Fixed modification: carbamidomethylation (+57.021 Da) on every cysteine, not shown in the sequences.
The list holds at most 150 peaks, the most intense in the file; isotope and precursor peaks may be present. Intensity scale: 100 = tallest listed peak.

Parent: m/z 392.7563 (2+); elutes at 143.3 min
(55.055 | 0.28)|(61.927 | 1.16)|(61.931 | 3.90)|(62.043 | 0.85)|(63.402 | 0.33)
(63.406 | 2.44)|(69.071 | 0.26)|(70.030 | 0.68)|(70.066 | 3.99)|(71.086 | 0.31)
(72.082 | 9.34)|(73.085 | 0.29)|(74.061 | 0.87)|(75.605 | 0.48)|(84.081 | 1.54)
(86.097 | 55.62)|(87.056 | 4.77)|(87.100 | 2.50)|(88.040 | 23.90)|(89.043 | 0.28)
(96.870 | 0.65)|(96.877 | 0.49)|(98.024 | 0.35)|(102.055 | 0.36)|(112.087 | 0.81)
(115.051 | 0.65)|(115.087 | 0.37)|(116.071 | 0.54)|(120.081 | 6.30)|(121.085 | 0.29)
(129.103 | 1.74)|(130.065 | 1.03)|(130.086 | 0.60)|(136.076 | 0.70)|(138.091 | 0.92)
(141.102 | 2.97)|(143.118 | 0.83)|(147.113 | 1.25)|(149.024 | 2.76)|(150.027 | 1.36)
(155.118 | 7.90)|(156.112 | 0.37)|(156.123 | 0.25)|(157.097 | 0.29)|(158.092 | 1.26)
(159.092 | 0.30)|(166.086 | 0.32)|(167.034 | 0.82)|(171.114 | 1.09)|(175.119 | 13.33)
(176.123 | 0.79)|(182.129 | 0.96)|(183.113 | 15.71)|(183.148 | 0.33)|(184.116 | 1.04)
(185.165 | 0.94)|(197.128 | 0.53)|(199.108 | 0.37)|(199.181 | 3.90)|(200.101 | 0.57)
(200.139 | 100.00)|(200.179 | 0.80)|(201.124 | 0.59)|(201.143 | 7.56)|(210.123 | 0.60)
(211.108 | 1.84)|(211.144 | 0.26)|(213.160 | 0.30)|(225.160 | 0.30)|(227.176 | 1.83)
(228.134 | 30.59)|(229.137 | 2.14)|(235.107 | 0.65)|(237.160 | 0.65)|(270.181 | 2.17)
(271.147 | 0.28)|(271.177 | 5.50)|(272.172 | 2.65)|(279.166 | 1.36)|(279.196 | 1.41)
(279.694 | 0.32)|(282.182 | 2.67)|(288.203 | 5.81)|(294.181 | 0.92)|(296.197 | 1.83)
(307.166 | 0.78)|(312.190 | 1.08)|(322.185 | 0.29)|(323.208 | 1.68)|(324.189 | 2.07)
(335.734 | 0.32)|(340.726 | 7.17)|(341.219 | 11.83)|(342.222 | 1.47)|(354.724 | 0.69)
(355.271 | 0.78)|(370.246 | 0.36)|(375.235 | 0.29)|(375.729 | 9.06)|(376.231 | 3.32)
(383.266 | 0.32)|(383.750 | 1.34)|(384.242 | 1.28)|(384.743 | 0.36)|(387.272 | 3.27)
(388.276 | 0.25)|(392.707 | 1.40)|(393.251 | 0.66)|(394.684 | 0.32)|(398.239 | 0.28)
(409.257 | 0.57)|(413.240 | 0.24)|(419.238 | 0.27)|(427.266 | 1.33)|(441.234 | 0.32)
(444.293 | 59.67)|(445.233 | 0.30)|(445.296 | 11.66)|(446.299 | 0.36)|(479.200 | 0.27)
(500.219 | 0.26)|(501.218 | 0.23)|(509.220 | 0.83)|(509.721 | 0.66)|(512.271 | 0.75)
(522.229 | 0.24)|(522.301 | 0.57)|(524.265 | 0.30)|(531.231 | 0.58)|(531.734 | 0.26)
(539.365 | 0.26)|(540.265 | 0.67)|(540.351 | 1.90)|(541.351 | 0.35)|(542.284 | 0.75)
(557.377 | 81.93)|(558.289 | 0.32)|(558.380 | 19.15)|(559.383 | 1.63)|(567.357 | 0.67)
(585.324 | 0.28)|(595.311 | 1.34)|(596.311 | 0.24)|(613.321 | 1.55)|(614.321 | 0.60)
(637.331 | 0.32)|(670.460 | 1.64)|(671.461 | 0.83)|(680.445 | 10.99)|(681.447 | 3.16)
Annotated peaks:
* 72.08 = immonium V
* 73.09 = immonium V M+1
* 86.10 = immonium L/I
* 87.06 = a1
* 87.10 = immonium L/I M+1
* 112.09 = immonium R-NH3
* 129.10 = internal-GV-CO
* 143.12 = internal-LG-CO
* 157.10 = internal-GV
* 158.09 = y1-NH3
* 171.11 = internal-LG
* 175.12 = y1
* 176.12 = y1 M+1
* 185.17 = internal-VL-CO
* 199.18 = internal-LL-CO
* 200.14 = a2
* 201.14 = a2 M+1
* 210.12 = b2-H2O
* 211.11 = b2-NH3
* 213.16 = internal-VL
* 227.18 = internal-LL
* 228.13 = b2
* 229.14 = b2 M+1
* 270.18 = internal-LGV
* 271.18 = y2-NH3
* 288.20 = y2
* 323.21 = b3-H2O
* 324.19 = b3-NH3
* 335.73 = y6 2+
* 341.22 = b3
* 342.22 = b3 M+1
* 370.25 = y3-NH3
* 383.27 = internal-LLGV
* 383.75 = precursor-H2O 2+
* 384.24 = precursor-NH3 2+
* 384.74 = precursor-NH3 2+ M+1
* 387.27 = y3
* 388.28 = y3 M+1
* 398.24 = b4
* 427.27 = y4-NH3
* 444.29 = y4
* 445.30 = y4 M+1
* 446.30 = y4 M+2
* 540.35 = y5-NH3
* 541.35 = y5-NH3 M+1
* 557.38 = y5
* 558.38 = y5 M+1
* 559.38 = y5 M+2
* 670.46 = y6
* 671.46 = y6 M+1
Best hit: NLLGVLR - high
Chemical formula: C35H65N11O9; Calculated monoisotopic mass: 783.4967 Da; Precursor error: +1.7 ppm; Share of listed intensity explained: 74%; Measured neutral mass: 783.498 Da; Cleavage: one end was not made by the enzyme; Order taken from the database: none

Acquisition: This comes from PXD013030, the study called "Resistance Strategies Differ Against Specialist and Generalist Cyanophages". Enzymatic digestion was performed using trypsin. Instrument = Q Exactive; fragmentation = HCD.